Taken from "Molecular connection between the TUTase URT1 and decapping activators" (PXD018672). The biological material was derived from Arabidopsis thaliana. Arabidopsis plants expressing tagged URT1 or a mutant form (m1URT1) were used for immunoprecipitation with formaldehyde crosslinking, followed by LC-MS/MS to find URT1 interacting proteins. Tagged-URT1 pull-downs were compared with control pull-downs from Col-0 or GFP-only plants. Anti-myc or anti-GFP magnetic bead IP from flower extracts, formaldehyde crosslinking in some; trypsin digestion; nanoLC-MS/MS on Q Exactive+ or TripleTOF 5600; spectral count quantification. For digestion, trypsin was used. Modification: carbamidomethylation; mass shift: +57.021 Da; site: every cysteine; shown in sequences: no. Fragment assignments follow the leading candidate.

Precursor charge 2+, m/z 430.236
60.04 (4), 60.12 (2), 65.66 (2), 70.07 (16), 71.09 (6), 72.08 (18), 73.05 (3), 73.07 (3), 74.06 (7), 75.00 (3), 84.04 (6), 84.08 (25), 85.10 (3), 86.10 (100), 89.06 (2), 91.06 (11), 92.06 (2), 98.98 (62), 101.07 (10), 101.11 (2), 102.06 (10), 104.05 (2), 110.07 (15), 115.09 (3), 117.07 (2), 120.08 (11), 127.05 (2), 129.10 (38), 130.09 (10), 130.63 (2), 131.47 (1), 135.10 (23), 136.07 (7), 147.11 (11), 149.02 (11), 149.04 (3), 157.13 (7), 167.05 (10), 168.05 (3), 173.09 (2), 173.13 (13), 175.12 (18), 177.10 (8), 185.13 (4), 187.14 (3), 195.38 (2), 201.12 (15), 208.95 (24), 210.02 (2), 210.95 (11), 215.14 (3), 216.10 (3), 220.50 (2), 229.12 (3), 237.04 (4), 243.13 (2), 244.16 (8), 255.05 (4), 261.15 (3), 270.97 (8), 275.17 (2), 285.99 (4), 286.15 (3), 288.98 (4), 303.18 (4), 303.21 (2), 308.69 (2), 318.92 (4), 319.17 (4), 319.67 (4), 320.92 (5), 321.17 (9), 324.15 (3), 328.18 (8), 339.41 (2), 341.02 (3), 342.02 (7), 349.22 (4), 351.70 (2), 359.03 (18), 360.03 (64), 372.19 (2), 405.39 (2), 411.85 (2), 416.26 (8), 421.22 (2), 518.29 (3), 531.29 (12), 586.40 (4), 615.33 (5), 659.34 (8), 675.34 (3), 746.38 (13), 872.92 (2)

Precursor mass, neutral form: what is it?
The expression (m/z − 1.00728) × 2 evaluates to 858.457 Da.

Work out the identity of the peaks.
60.04 = Imm-S; 84.04 = Imm-Q-NH3; 86.10 = Imm-L/I; 101.07 = Imm-Q; 173.13 = a2; 175.12 = y1; 201.12 = b2; 286.15 = y2-NH3; 303.18 = y2; 321.17 = y5-H2O++; 416.26 = y3; 531.29 = y4; 659.34 = y5; 746.38 = y6

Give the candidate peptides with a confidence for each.
LSQDLQR [99%]